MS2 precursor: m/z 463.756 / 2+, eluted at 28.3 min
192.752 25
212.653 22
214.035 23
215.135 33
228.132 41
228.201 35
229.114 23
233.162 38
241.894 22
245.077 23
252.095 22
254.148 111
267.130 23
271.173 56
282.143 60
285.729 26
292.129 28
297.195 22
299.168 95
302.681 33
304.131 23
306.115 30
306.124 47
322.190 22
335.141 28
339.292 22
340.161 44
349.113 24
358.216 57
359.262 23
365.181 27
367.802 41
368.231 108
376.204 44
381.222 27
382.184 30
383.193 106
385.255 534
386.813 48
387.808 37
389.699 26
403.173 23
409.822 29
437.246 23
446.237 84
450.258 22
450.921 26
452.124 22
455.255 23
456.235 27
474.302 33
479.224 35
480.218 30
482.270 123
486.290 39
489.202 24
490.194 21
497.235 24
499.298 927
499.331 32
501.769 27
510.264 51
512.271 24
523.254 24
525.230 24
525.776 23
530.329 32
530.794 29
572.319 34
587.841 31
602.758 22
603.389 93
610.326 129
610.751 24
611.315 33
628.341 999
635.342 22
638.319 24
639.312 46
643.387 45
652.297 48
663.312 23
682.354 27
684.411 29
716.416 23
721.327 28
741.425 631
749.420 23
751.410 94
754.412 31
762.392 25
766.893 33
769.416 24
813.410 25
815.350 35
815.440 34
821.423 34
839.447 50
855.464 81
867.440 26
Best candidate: ANLENPIR
Reliability: 0.99
Mods: none
Chemical formula: C39H67N13O13
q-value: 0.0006
Taxon: Homo sapiens
Observed mass: 925.497 Da
Residues whose order the peaks leave open: I7-R8
Explained peaks: y3 = 385.255, y4 = 499.298, y5 = 628.341, y6 = 741.425, y7 = 855.464, b3 = 299.168, b6 = 639.312, y3-NH3 = 368.231, y4-NH3 = 482.270, y5-H2O = 610.326, y5-NH3 = 611.315, b3-NH3 = 282.143, b5-NH3 = 525.230, a3 = 271.173, int NL = 228.132

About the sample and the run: The sample was obtained from Homo sapiens. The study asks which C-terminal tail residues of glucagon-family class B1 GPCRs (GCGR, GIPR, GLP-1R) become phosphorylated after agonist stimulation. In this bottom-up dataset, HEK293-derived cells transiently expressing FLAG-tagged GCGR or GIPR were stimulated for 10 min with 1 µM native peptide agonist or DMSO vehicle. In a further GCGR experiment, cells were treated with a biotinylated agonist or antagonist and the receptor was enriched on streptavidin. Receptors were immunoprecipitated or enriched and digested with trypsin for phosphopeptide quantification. Experimental condition: strain: FreeStyle 293-F; material: cells; treatment: vehicle (DMSO); time: 10 min. Protein cleavage by trypsin.